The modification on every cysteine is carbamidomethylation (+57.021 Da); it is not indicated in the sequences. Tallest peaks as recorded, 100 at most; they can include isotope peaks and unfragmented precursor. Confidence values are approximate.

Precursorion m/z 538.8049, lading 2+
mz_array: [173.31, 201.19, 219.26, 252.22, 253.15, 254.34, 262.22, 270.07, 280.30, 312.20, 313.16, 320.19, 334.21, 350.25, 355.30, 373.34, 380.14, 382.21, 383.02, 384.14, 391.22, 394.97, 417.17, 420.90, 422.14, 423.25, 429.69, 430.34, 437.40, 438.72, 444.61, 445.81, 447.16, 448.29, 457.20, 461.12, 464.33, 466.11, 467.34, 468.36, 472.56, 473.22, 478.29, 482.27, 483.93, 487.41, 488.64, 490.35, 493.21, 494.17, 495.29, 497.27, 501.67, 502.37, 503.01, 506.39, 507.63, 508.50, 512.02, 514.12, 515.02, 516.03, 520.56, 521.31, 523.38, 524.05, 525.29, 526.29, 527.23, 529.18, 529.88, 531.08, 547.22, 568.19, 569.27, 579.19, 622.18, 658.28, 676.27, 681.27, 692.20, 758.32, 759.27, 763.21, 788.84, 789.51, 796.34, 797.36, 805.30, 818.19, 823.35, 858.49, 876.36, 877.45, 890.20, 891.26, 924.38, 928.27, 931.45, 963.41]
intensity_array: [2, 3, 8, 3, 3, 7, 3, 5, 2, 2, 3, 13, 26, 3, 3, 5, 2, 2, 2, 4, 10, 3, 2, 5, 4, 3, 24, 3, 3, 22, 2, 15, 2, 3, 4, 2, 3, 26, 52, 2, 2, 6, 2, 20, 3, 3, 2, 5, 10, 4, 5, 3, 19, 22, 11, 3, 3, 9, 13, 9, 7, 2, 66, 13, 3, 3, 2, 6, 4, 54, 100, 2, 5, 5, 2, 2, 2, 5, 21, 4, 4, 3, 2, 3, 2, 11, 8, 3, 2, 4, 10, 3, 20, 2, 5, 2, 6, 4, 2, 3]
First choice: LSSLEGVHTK(+6)
Estimated probability: 99%
Molecular formula: C40[13C]6H79N13O16; Error: -1.5 ppm; Matched intensity: 32%; Backbone bonds with an ion: 9 of 9; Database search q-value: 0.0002; Source protein: Nischarin (Nisch, Q80TM9); Precursor neutral mass: 1075.595 Da; Residues the ladder does not order: none
Peak annotations: precursor-H2O++ (529.88), y8-H2O++ (429.69), y8++ (438.72), y6+ (676.27), y8+ (876.36), y9++ (482.27), y7+ (789.51), b8+ (823.35), y3+ (391.22), b9+ (924.38), y5+ (547.22), b3-H2O+ (270.07), y4+ (490.35), y8-H2O+ (858.49), b2+ (201.19), y9+ (963.41), y8+ isotope (877.45), b8-H2O+ (805.30)

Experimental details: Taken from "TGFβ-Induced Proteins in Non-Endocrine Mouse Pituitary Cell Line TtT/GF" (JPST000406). The sample derives from Mus musculus. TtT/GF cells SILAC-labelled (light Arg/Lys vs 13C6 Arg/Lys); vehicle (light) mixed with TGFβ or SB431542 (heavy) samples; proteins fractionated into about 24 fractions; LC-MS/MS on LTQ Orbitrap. Digestion: trypsin. Acquisition instrument: LTQ Orbitrap. Fragments were measured at unit resolution, so match them within 0.5 m/z.